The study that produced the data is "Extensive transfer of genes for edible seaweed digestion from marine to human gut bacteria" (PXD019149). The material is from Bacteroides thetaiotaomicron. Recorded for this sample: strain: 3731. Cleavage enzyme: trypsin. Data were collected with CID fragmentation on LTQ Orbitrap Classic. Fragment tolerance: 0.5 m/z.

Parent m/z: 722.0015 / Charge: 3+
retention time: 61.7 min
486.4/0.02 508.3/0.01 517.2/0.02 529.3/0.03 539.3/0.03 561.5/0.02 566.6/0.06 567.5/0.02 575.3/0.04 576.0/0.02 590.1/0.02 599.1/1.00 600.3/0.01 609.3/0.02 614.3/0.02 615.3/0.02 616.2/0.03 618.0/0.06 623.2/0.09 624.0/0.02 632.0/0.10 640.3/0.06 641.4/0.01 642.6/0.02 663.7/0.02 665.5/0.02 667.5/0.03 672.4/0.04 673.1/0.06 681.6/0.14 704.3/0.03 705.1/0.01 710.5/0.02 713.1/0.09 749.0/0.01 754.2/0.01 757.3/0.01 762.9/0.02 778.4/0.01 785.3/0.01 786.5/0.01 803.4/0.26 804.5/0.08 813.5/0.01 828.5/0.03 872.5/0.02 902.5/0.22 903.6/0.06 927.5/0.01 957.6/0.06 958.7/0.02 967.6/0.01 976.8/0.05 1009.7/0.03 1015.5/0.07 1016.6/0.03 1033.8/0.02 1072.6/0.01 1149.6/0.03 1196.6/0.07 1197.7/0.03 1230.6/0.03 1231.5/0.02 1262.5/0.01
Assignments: y4 539.3 | y5 +T 640.3 | y6 +Y 803.4 | y7 +V 902.5 | y8 +L 1015.5 | y9++ +Y 590.1 | y11++ +DN 704.3 | b5 529.3 | b10 1149.6 | b10++ 575.3 | b11++ +L 632.0 | b12++ +V 681.6 | b17++ 1009.7 | b12-H2O++ 672.4 | y5 isotope 641.4 | y7 isotope 903.6 | y8 isotope 1016.6
Leading candidate: PDMGKLDDNYLVYTNYDK
Estimated confidence: 0.99
Not ruled out: -
Intensity explained: 34%; Cleavages seen: 9 of 17; Peptide ends: one end was not made by the enzyme; Order taken from the database: P1-K5, L6-D7, D8-N9, N15-D17